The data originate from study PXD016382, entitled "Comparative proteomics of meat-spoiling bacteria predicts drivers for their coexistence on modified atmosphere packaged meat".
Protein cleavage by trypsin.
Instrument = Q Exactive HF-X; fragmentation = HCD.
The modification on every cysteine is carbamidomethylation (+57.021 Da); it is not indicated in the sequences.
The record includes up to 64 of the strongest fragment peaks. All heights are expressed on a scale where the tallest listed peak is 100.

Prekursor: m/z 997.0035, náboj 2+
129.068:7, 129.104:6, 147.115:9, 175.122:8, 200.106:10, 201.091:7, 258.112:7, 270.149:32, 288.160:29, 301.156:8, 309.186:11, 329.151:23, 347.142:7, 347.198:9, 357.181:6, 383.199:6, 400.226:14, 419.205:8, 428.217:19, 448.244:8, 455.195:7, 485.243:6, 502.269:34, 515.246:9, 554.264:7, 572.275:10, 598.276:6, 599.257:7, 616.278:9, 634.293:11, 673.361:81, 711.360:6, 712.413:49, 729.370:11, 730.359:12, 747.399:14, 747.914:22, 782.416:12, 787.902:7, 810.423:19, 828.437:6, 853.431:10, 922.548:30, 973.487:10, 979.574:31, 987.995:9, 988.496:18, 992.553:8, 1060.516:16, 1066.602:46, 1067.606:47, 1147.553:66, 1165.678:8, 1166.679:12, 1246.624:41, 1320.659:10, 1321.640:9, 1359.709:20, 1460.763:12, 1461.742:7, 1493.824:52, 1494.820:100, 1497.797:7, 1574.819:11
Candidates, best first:
1. SSIMNTLVSSYHPQTAEK: 0.99
Mods: none
Molecular formula: C85H137N23O30S
Error: +15.1 ppm
Explained intensity: 41%
Bond coverage: 13 of 17
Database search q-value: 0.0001
Organism: Brochothrix thermosphacta
Measured neutral mass: 1991.992 Da
Peaks accounted for:
129.10  y1-H2O
147.12  y1
270.15  b3-H2O
288.16  b3
301.16  int. QTA
347.14  int. MNT
347.20  y3
419.21  b4
448.24  y4
616.28  b6-H2O
634.29  b6
673.36  y6
729.37  b7-H2O
730.36  b7-NH3
787.90  y14^2
810.42  y7
828.44  b8-H2O
853.43  y15^2
973.49  y8
988.00  parent-H2O^2
988.50  parent-NH3^2
1060.52  y9
1147.55  y10
1246.62  y11
1359.71  y12
1460.76  y13